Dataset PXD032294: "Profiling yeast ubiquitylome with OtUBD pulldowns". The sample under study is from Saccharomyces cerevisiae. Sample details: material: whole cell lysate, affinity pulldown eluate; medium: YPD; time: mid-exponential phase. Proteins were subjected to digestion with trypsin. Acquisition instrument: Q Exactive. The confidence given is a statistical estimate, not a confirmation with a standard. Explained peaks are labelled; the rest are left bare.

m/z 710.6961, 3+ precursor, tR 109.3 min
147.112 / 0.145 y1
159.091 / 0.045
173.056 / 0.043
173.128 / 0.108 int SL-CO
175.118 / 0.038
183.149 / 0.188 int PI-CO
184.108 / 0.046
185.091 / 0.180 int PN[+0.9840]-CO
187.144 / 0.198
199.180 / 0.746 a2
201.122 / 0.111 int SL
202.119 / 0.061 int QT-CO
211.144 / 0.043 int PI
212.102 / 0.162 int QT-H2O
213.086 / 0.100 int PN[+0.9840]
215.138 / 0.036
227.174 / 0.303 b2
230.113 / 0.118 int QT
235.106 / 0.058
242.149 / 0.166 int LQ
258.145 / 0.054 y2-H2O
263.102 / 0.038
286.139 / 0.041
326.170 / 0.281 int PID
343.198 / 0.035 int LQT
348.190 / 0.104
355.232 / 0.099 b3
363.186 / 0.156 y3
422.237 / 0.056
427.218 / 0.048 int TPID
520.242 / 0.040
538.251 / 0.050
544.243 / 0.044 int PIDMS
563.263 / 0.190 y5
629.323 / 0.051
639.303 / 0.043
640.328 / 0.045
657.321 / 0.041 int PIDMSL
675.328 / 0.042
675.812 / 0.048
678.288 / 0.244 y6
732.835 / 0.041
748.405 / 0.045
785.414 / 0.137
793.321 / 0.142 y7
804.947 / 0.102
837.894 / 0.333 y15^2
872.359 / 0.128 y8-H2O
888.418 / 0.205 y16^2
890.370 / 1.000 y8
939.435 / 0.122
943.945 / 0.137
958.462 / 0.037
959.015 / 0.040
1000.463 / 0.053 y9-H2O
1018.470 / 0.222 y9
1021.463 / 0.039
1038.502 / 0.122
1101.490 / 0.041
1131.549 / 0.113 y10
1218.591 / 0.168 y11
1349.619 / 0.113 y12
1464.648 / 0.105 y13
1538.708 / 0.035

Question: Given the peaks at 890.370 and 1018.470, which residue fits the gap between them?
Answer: gap=128.100; residue=lysine (K); residue mass=128.095

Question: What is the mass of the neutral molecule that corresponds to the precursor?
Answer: First m/z − 1.00728, then × 3: 2129.066 Da.

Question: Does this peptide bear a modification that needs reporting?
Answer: Yes, it bears deamidation on N13.

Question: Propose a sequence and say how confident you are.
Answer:
1) LLQTPIDMSLKPN[+0.9840]DAESEK, firm

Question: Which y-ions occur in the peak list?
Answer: y1, y3, y5, y6, y7, y8, y9, y10, y11, y12, y13, y15 and y16.